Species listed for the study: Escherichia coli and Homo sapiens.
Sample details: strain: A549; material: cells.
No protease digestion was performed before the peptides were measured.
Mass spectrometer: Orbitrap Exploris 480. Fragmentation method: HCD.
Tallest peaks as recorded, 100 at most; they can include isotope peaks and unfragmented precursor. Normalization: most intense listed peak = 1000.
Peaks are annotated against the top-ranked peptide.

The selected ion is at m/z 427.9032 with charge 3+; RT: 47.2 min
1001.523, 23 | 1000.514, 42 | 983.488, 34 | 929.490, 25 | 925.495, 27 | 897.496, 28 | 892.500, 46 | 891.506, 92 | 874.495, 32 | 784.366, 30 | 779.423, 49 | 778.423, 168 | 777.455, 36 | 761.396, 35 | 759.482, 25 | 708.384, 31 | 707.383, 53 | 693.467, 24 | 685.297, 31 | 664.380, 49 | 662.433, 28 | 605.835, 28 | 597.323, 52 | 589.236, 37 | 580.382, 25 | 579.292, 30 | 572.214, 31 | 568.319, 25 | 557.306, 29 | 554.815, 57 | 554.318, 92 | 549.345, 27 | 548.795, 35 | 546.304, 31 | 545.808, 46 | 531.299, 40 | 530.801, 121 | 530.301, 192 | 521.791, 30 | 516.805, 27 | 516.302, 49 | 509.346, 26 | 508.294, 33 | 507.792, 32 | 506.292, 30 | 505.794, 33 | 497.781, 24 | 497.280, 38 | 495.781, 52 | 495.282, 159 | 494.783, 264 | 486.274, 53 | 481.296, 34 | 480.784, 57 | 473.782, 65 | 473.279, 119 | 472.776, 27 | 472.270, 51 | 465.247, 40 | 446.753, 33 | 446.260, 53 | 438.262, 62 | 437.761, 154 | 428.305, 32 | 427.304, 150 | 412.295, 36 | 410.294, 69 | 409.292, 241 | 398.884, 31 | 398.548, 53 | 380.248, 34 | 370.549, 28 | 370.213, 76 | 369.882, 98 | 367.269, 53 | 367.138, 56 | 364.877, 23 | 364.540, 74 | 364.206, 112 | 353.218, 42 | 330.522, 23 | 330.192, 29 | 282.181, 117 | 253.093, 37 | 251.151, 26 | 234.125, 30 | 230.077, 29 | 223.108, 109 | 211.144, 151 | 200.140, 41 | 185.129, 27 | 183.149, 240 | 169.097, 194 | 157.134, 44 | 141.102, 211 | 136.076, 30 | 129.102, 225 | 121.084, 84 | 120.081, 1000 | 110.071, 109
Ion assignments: 110.071 H immonium, 120.081 F immonium, 121.084 F immonium M+1, 141.102 a2, 157.134 LA-CO internal, 169.097 b2, 183.149 PL-CO internal, 185.129 LA internal, 200.140 AK internal, 211.144 PL internal, 223.108 y2, 230.077 DN internal, 251.151 IH internal, 253.093 HD internal, 282.181 b3, 353.218 b4, 367.138 HDN internal, 412.295 LAKV internal, 465.247 y8 2+, 473.279 b9 2+, 473.782 b9 2+ M+1, 509.346 PLAKV internal, 521.791 b10-NH3 2+, 530.301 b10 2+, 530.801 b10 2+ M+1, 531.299 b10 2+ M+2, 548.795 y10-NH3 2+, 557.306 y10 2+, 572.214 y5-NH3, 580.382 b6, 589.236 y5, 597.323 y11-NH3 2+, 605.835 y11 2+, 685.297 y6-NH3, 693.467 b7, 784.366 y7-NH3, 929.490 y8, 983.488 y9-NH3, 1000.514 y9, 1001.523 y9 M+1
Peptide: APLAKVIHDNFG
Confidence in the match: 99%
Mods: none; Calculated monoisotopic mass: 1280.6877 Da; Error: +0.0 ppm; Intensity explained: 50%; Bond coverage: 8 of 11; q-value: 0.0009; Protein: Glyceraldehyde-3-phosphate dehydrogenase (GAPDH, P04406); Position in protein: 158-169; Precursor neutral mass: 1280.688 Da; Residues whose order the peaks leave open: K5-V6, H8-D9, F11-G12